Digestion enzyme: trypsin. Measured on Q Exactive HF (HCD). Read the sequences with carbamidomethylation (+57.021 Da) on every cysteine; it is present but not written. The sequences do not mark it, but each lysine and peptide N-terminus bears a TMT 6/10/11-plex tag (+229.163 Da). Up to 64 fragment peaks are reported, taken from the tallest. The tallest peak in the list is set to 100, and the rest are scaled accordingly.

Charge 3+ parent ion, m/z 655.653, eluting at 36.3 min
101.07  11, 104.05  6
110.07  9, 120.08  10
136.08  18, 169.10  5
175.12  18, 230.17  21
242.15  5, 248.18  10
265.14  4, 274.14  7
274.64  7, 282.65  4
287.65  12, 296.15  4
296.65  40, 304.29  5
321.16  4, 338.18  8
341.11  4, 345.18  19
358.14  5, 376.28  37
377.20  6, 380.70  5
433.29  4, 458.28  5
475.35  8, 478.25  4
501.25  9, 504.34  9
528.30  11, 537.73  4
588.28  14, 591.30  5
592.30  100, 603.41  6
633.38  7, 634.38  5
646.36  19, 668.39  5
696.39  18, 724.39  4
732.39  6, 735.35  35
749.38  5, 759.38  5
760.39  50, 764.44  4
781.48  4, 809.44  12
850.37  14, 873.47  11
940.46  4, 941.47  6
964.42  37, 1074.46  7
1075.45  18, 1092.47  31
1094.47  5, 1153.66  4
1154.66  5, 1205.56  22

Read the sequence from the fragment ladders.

The precursor's neutral mass is 1963.937 Da, given m/z 655.653 and charge 3+.

Starting from water plus a proton (19.018), the y series reads from the C-terminus:
y1 175.12: +156.10 = R
y2 338.18: +163.06 = Y
y3 501.25: +163.07 = Y
y4 588.28: +87.03 = S
y5 735.35: +147.07 = F
y6 850.37: +115.02 = D
y7 964.42: +114.05 = N
y8 1092.47: +128.05 = Q
y9 1205.56: +113.09 = L/I
Step from the final y ion to the whole peptide (MH+): 759.38 = a gap, not read here

Take a proton (1.007) as the start and read the b series from the N-terminus:
b1 377.20: +376.19 = M(+15.99) with the terminal +229.16
b2 478.25: +101.05 = T
b3 592.30: +114.05 = N
b5 760.39: +168.09 = perhaps A + P (order unknown)
b6 873.47: +113.08 = L/I

What the steps support is M[Oxidation]TN{168.09}LQNDFSYYR; they leave the rest open. I and L are not distinguished.

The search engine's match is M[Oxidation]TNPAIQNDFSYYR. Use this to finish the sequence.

Gap 168.09 -> PA (168.090)
Peptide mass: 1963.930 Da (calculated).

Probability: 0.99
Fragment assignments: 175.12 = y1 | 338.18 = y2 | 501.25 = y3 | 588.28 = y4 | 735.35 = y5 | 850.37 = y6 | 964.42 = y7 | 1092.47 = y8 | 1205.56 = y9 | 377.20 = b1 | 478.25 = b2 | 592.30 = b3 | 760.39 = b5 | 873.47 = b6 | 321.16 = y2-NH3 | 1074.46 = y8-H2O | 1075.45 = y8-NH3 | 537.73 = y8-H2O++ | 528.30 = b3-CH4SO | 696.39 = b5-CH4SO | 732.39 = a5 | 169.10 = int(PA) | 242.15 = int(IQ) | 358.14 = int(QND) | 101.07 = immonium Q | 104.05 = immonium M | 120.08 = immonium F | 136.08 = immonium Y | 230.17 = tag ion